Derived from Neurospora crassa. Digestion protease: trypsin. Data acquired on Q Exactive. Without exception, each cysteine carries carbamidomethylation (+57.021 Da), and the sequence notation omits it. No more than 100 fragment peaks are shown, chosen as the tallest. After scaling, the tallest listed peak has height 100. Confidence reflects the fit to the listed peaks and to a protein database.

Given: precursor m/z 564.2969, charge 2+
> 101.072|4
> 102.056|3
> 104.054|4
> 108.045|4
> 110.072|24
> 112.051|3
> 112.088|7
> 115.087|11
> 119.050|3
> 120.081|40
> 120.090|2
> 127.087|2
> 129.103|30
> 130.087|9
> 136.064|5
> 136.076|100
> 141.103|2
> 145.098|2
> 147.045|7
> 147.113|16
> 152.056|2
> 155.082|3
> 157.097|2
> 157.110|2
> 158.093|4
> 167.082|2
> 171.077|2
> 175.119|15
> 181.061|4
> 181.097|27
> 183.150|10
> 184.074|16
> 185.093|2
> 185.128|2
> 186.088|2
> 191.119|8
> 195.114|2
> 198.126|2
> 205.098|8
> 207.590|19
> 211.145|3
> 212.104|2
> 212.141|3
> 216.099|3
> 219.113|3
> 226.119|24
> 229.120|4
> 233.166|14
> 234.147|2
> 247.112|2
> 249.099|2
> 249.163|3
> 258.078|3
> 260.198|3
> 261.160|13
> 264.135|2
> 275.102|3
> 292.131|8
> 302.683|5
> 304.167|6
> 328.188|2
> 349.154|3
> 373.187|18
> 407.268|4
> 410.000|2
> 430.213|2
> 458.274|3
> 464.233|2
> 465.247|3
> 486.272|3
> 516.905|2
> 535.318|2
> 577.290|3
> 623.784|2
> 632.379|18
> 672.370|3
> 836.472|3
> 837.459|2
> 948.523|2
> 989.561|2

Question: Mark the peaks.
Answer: 147.113 is y1; 260.198 is y2; 407.268 is y3; 632.379 is y5; 836.472 is y7; 292.131 is b2; 349.154 is b3; 129.103 is y1-H2O; 130.087 is y1-NH3; 275.102 is b2-NH3; 264.135 is a2; 373.187 is FPQ internal; 430.213 is QGFP internal; 486.272 is PQFI internal; 101.072 is Imm-Q; 120.081 is Imm-F; 136.076 is Imm-Y

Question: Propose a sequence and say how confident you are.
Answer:
#1 YQGFPQFIK	very high